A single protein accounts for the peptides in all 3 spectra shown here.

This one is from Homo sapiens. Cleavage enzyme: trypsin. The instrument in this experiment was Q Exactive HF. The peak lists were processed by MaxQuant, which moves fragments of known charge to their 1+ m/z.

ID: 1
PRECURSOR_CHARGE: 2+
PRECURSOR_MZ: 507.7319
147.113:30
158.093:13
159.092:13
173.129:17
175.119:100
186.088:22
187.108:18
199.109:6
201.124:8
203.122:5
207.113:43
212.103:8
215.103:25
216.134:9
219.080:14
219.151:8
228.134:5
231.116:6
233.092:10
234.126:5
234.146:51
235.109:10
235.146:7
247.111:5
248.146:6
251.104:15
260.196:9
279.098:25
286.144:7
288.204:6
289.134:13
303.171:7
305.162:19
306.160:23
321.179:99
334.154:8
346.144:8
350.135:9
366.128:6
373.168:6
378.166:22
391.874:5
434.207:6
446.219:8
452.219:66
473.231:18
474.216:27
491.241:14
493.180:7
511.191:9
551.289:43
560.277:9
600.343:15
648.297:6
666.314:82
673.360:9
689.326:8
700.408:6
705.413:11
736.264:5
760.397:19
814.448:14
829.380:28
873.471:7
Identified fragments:
147.113	y1 +K
234.146	y2 +S
321.179	y3 +S
452.219	y4 +M
551.289	y5 +V
666.314	y6 +D
829.380	y7 +Y
186.088	b3 +GGA
216.134	y2-H2O
303.171	y3-H2O
434.207	y4-H2O
158.093	a3
187.108	internal DV-CO
203.122	internal VM-CO
207.113	internal AY-CO
215.103	internal DV
219.080	internal MS
231.116	internal VM
235.109	internal AY
251.104	internal YD-CO
279.098	internal YD
346.144	internal DVM
350.135	internal AYD
378.166	internal YDV
Interpretation: GGAYDVMSSK
How sure: 99%

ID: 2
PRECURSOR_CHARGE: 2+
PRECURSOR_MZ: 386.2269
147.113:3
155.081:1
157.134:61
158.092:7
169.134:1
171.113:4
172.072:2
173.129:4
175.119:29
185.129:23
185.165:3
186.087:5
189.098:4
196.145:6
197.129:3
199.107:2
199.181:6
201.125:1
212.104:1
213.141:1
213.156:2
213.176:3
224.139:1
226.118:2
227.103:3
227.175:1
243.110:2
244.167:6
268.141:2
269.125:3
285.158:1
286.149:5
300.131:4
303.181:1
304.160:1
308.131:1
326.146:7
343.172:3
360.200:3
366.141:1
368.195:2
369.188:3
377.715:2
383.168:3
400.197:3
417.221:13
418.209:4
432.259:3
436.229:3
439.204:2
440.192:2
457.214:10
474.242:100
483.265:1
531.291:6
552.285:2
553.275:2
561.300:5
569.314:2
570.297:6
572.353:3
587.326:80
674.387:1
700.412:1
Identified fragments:
175.119	y1 +R
303.181	y2 +Q
360.200	y3 +G
417.221	y4 +G
474.242	y5 +G
587.326	y6 +L
700.412	y7 +L
185.129	b2 +AL
158.092	y1-NH3
286.149	y2-NH3
343.172	y3-NH3
400.197	y4-NH3
457.214	y5-NH3
570.297	y6-NH3
157.134	a2
377.715	p-NH3++
171.113	internal LG
172.072	internal GGG
186.087	internal GQ
199.181	internal LL-CO
227.175	internal LL
243.110	internal GGQ
285.158	internal LGGG
300.131	internal GGGQ
Interpretation: ALLGGGQR
How sure: 99%

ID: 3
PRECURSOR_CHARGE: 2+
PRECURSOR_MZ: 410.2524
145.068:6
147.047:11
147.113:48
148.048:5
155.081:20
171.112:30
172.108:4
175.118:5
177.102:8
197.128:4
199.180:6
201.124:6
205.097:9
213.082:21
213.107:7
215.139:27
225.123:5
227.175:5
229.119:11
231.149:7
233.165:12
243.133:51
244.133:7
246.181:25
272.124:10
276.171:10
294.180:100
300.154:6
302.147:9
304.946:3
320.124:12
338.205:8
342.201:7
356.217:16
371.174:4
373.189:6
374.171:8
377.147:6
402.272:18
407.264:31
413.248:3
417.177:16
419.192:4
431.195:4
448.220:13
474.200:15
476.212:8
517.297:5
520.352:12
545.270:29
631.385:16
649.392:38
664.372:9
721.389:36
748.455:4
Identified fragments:
147.113	y1 +K
294.180	y2 +F
407.264	y3 +I
520.352	y4 +I
649.392	y5 +E
748.455	y6 +V
171.112	b2 +AV
300.154	b3 +E
276.171	y2-H2O
631.385	y5-H2O
338.205	internal EII-H2O
342.201	internal VEI
356.217	internal EII
Interpretation: AVEIIFK
How sure: 99%

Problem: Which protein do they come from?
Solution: Propionyl-CoA carboxylase beta chain, mitochondrial (PCCB, P05166).

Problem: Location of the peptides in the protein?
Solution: ALLGGGQR (46-53), GGAYDVMSSK (436-445), AVEIIFK (468-474).

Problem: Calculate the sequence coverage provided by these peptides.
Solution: In residues: 25 of 539, or 5%.